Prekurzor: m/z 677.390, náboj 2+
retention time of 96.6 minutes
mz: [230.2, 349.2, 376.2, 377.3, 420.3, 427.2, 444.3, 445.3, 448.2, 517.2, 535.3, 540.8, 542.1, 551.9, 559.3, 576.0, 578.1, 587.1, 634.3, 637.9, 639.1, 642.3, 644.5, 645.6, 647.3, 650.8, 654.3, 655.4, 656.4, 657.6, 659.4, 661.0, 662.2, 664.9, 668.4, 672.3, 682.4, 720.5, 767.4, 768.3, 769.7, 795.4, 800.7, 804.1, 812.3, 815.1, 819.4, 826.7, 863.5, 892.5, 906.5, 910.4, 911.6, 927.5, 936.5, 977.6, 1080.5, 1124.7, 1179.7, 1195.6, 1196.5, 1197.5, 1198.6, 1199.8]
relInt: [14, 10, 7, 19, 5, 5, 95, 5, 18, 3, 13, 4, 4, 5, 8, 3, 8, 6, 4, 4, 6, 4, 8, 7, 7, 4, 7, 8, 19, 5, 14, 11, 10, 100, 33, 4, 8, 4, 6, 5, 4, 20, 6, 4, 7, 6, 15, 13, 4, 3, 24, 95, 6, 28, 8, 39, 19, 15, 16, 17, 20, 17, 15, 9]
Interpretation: (tmt)-FASFIDK(ac)VR
Conf.: 0.99
Not ruled out: none in contention
Mods: a TMT 6/10/11-plex tag on the N-terminus and acetylation on K7 | Formula: C61[13C]4H101N14[15N]O16 | Theoretical neutral mass: 1352.7655 Da | Intensity explained: 51% | Bond coverage: 8 of 8 | Order taken from the database: none
Ion assignments: 349.2 a1, 377.3 b1, 420.3 a2, 427.2 y3-NH3, 444.3 y3, 445.3 y3 isotope, 448.2 b2, 535.3 b3, 559.3 y4, 655.4 y5-NH3, 668.4 precursor-H2O^2+, 672.3 y5, 682.4 b4, 795.4 b5, 819.4 y6, 892.5 b6-H2O, 906.5 y7, 910.4 b6, 911.6 b6 isotope, 977.6 y8, 1080.5 b7, 1179.7 b8

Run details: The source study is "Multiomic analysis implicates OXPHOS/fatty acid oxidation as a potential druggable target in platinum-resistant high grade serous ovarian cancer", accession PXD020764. Sampled organism(s): Homo sapiens. Sample conditions: material: cells; health: high grade serous ovarian cancer; extract: acetyl-lysine peptide enrichment (acetylome); multiplexed conditions: cell line pairs (platinum-sensitive and resistant), carboplatin 8 h, 24 h or vehicle, plus bridge channel. Proteins were cut into peptides with trypsin. Instrument: Orbitrap Fusion (fragmentation by CID). Fragment m/z values are accurate only to about 0.5.